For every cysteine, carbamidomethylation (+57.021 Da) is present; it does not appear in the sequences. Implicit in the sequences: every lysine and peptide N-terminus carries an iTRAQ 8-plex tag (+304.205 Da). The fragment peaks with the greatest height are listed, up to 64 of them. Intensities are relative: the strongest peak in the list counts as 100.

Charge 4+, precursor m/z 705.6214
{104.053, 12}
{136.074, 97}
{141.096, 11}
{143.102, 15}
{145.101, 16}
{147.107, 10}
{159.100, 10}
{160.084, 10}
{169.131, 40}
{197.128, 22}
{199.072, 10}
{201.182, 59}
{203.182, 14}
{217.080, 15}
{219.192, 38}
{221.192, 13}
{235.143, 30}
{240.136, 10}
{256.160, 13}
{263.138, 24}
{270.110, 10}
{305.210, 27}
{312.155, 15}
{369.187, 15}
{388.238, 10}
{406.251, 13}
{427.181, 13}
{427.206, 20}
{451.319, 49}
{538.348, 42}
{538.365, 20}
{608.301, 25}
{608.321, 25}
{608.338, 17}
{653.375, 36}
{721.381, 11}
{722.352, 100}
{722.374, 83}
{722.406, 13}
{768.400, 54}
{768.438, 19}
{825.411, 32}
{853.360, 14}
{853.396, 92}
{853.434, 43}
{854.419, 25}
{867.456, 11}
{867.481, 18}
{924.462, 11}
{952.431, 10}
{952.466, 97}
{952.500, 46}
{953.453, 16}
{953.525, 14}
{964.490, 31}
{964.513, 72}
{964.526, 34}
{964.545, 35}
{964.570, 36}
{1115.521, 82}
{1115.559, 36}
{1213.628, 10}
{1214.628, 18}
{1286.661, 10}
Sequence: TSDNMVYVASEVGVVPVDDSK (99%)
Modified residues: only the fixed ones
Calculated mass: 2818.4520 Da
Bond coverage: 11 of 20
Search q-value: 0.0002
Order not fixed by the main ion series: T1-D3, V8-V15
Labelled peaks:
{104.053, 12} "M immonium"
{136.074, 97} "Y immonium"
{141.096, 11} "?"
{143.102, 15} "?"
{145.101, 16} "?"
{147.107, 10} "?"
{159.100, 10} "?"
{160.084, 10} "?"
{169.131, 40} "?"
{197.128, 22} "?"
{199.072, 10} "?"
{201.182, 59} "?"
{203.182, 14} "?"
{217.080, 15} "?"
{219.192, 38} "?"
{221.192, 13} "?"
{235.143, 30} "?"
{240.136, 10} "?"
{256.160, 13} "?"
{263.138, 24} "?"
{270.110, 10} "?"
{305.210, 27} "whole tag"
{312.155, 15} "int PVD"
{369.187, 15} "?"
{388.238, 10} "?"
{406.251, 13} "?"
{427.181, 13} "int PVDD"
{427.206, 20} "?"
{451.319, 49} "y1"
{538.348, 42} "y2"
{538.365, 20} "?"
{608.301, 25} "?"
{608.321, 25} "b3"
{608.338, 17} "?"
{653.375, 36} "y3"
{721.381, 11} "?"
{722.352, 100} "b4"
{722.374, 83} "?"
{722.406, 13} "?"
{768.400, 54} "y4"
{768.438, 19} "?"
{825.411, 32} "?"
{853.360, 14} "?"
{853.396, 92} "b5"
{853.434, 43} "?"
{854.419, 25} "?"
{867.456, 11} "?"
{867.481, 18} "y5"
{924.462, 11} "?"
{952.431, 10} "?"
{952.466, 97} "b6"
{952.500, 46} "?"
{953.453, 16} "?"
{953.525, 14} "?"
{964.490, 31} "?"
{964.513, 72} "?"
{964.526, 34} "y6"
{964.545, 35} "?"
{964.570, 36} "?"
{1115.521, 82} "b7"
{1115.559, 36} "?"
{1213.628, 10} "?"
{1214.628, 18} "?"
{1286.661, 10} "?"

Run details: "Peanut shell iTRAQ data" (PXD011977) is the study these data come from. Sampled organism(s): Arachis hypogaea. Proteomic identification and quantitation of peanut shells under different treatment conditions. Samples were iTRAQ-labelled, pooled into two multiplexed sets, and each set was separated into high-pH reversed-phase fractions analysed by LC-MS/MS. The sample: run type: fraction series; material: shell; extract: high-pH reversed-phase peptide fraction; itraq channels: mixed treatment conditions. The protein sample was treated with trypsin for digestion. Which instrument? TripleTOF 5600.